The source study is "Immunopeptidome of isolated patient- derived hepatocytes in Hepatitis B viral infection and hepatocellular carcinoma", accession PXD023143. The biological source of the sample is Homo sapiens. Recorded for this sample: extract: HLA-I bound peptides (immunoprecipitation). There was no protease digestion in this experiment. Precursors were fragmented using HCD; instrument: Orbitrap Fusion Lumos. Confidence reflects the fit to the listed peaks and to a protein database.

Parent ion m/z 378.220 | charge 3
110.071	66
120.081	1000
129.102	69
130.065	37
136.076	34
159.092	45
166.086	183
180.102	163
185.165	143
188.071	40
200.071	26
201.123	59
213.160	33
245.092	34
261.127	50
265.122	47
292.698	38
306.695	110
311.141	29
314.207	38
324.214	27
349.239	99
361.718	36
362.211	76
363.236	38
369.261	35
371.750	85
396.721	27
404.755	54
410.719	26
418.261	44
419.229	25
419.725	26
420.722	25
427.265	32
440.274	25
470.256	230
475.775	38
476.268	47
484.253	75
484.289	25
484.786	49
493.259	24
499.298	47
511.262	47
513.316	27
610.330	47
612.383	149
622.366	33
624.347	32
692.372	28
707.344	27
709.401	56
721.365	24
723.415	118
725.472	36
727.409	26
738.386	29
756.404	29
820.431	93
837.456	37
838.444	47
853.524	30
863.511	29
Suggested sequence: LVRKDLQNF
How sure: 99%
Modifications: none
Formula: C51H85N15O14
Theoretical neutral mass: 1131.6400 Da
Explained intensity: 45%
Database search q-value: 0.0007
From protein: Protein S100-A9 (S100A9, P06702)
Residues: 40-48
Taxon: Homo sapiens
Observed mass: 1131.638 Da
Labelled peaks:
ion	m/z
immonium F	120.081
y1	166.086
a2	185.165
b2	213.160
b5++	306.695
b6++	363.236
b3	369.261
b7-H2O++	418.261
b7++	427.265
b8-NH3++	475.775
b8++	484.289
int VRKD	499.298
int RKDL	513.316
b5	612.383
b6	725.472
b7	853.524